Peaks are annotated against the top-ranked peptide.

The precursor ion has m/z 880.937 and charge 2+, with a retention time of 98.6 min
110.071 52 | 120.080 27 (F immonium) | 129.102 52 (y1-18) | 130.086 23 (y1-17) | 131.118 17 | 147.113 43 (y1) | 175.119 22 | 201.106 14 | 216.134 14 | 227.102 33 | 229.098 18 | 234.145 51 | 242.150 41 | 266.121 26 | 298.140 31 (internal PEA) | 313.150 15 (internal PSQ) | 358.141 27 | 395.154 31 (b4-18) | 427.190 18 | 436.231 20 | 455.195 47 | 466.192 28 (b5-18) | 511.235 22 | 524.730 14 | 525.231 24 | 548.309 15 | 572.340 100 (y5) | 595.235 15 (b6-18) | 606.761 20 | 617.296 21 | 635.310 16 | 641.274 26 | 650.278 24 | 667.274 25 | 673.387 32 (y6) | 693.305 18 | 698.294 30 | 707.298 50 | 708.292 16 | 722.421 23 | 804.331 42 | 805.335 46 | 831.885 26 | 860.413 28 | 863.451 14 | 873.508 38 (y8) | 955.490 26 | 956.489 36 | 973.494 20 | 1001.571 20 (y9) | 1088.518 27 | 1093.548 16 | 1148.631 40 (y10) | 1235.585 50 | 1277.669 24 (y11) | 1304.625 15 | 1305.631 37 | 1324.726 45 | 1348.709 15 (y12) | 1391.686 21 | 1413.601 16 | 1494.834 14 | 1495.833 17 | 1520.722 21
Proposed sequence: EGPEAEFQSLTPSQIK (firm, 99%)
Chemical formula: C77H121N19O28
Backbone bonds with an ion: 8 of 15
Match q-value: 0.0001
Precursor neutral mass: 1759.859 Da
Order not fixed by the main ion series: E1-E4, S9-L10, P12-I15

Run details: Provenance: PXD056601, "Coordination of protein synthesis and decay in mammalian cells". The origin of the sample is Mus musculus. Proteins were subjected to digestion with trypsin. The peptide ions were fragmented by HCD; the mass spectrometer was Orbitrap Exploris 480.